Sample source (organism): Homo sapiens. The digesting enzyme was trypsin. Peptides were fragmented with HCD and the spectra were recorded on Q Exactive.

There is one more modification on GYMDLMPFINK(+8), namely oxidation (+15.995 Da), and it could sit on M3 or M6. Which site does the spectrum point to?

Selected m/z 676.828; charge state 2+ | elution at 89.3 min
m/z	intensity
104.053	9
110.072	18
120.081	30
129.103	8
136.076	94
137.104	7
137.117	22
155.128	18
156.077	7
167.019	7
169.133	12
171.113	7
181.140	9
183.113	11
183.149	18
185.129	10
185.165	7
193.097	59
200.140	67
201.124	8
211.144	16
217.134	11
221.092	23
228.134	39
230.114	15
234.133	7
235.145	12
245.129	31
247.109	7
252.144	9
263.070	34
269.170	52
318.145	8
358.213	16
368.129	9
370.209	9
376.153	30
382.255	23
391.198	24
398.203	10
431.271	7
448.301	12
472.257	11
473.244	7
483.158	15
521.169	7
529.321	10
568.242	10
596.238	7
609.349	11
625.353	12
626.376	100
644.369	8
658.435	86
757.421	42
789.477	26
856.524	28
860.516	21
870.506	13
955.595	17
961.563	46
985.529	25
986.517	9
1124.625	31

The signal assigned to b4 at 483.158, y6 at 757.421 and y8 at 985.529 is compatible with M3 and not with M6. The peptide is GYM(ox)DLMPFINK(+8), with the modification on M3.

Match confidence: near certain
Fragment assignments:
104.05  imm. M
120.08  imm. F
136.08  imm. Y
137.12  y1-H2O
155.13  y1
193.10  a2
221.09  b2
252.14  y2-NH3
269.17  y2
358.21  internal PFI
368.13  b3
376.15  internal M(ox)DL
382.26  y3
472.26  internal PFIN
483.16  b4
529.32  y4
568.24  a5
596.24  b5
609.35  y5-NH3
626.38  y5
757.42  y6
870.51  y7
985.53  y8